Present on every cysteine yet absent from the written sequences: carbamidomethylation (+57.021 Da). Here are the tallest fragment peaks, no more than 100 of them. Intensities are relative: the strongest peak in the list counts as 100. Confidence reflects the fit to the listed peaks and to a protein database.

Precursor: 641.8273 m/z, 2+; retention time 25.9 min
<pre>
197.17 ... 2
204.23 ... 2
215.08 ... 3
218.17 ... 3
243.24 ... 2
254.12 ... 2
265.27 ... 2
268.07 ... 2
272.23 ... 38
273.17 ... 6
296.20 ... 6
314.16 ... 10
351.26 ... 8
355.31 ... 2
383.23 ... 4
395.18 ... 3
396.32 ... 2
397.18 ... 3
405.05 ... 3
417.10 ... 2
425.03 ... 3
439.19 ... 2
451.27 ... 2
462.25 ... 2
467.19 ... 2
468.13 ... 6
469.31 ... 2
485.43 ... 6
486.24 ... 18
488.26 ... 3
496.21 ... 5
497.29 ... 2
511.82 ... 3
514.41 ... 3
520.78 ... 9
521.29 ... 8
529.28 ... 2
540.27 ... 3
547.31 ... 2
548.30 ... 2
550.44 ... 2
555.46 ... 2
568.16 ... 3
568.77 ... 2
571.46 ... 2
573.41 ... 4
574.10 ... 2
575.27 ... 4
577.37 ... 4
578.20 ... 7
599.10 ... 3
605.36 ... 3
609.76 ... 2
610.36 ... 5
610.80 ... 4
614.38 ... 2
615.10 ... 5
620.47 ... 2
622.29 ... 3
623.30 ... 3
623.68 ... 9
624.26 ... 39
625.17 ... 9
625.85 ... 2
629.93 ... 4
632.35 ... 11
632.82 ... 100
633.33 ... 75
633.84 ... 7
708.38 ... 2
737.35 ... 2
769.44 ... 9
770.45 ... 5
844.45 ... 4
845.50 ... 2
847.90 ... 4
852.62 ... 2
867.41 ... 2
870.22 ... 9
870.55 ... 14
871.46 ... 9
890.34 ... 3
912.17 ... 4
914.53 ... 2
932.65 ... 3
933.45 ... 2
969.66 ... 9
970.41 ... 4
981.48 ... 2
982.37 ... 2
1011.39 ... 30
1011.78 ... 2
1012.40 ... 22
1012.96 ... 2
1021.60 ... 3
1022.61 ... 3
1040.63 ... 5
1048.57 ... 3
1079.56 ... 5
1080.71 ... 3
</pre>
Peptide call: ELAVTHGSHFGK 0.99
Elemental formula: C57H87N17O17
Monoisotopic mass: 1281.6466 Da
Precursor mass error: -5.1 ppm
Explained intensity: 36%
Bond coverage: 9 of 11
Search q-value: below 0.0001
Organism: Prymnesium parvum
Peak annotations: 204.23 = y2 +GK | 351.26 = y3 +F | 488.26 = y4 +H | 575.27 = y5 +S | 632.35 = y6 +G | 769.44 = y7 +H | 870.55 = y8 +T | 969.66 = y9 +V | 1040.63 = y10 +A | 520.78 = y10^2 | 243.24 = b2 +EL | 314.16 = b3 +A | 514.41 = b5 +VT | 708.38 = b7 +HG | 932.65 = b9 +SH | 1079.56 = b10 +F | 1022.61 = y10-H2O | 296.20 = b3-H2O | 914.53 = b9-H2O | 486.24 = a5 | 632.82 = parent-H2O^2 | 770.45 = y7 isotope | 871.46 = y8 isotope | 933.45 = b9 isotope | 1080.71 = b10 isotope

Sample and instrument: Sample: Prymnesium parvum. Experimental condition: strain: 12B1; material: lyophilized cell pellet; extract: tryptic peptides (urea/SDS lysate). Protein cleavage by trypsin. For these measurements the instrument was Orbitrap Fusion and fragmentation was done by CID. Fragment tolerance: 0.5 m/z.